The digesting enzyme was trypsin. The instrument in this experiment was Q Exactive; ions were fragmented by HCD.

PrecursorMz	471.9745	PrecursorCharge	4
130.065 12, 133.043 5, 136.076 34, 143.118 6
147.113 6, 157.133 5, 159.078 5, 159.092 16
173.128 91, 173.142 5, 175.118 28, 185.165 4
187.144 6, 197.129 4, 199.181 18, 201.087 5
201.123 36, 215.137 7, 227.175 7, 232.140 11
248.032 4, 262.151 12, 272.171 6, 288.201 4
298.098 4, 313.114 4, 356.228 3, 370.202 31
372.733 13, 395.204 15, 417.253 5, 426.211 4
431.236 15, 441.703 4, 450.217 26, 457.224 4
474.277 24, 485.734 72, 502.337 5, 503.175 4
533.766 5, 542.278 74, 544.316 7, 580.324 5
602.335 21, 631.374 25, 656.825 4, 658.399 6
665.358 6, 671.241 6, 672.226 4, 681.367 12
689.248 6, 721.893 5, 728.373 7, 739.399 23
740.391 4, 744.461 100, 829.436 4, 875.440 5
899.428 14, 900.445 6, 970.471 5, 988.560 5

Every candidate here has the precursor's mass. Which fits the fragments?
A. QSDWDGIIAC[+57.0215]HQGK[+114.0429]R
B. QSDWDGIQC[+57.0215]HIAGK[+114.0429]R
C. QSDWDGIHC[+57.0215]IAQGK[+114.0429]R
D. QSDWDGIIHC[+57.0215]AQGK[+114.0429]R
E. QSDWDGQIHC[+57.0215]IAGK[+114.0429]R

Answer: A
Matched b and y ions stand at 12 for A, 6 for B, 6 for C, 8 for D and 5 for E.

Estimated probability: 99%
Marked peaks: 133.043 (imm C(cam)), 159.092 (imm W), 175.118 (y1), 313.114 (b3-H2O), 370.202 (y5^2), 417.253 (y2), 441.703 (y6-NH3^2), 450.217 (y6^2), 474.277 (y3), 485.734 (y7^2), 533.766 (y8-NH3^2), 542.278 (y8^2), 602.335 (y4), 671.241 (b6-H2O), 672.226 (b6-NH3), 689.248 (b6), 739.399 (y5), 899.428 (y6), 970.471 (y7)